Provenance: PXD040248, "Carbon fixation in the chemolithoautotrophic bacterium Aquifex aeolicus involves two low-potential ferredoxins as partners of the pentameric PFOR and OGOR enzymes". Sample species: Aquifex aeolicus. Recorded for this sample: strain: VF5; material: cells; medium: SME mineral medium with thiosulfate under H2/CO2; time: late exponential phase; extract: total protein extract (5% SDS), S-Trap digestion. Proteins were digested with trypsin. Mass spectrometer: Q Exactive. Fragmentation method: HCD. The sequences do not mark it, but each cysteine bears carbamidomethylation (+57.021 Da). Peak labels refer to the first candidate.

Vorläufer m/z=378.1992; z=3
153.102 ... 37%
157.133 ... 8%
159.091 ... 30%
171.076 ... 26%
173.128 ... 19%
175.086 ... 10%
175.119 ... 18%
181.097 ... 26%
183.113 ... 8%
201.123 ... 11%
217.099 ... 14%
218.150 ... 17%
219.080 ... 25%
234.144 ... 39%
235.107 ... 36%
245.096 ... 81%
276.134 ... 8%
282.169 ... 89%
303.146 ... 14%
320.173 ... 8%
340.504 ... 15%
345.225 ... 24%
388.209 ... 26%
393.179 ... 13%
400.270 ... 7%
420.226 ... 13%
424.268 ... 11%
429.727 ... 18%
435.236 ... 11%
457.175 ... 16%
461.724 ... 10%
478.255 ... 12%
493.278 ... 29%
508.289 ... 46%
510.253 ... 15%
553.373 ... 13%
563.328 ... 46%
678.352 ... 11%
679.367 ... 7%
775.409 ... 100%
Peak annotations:
400.270 → y3
563.328 → y4
282.169 → y4++
678.352 → y5
775.409 → y6
388.209 → y6++
461.724 → y7++
510.253 → y8++
340.504 → y8+++
429.727 → y7-CH4SO++
478.255 → y8-CH4SO++
457.175 → internal PM(+15.99)PD
Peptide: IPM(+15.99)PDYRPK
Probability: 99%
Modifications: oxidation on M3
Elemental formula: C51H81N13O14S
Bond coverage: 6 of 8
From protein: 2-oxoglutarate:ferredoxin oxidoreductase (aq_1166, O67228)
Taxon: Aquifex aeolicus
Observed mass: 1131.576 Da
Stretches of unproven order: R7-K9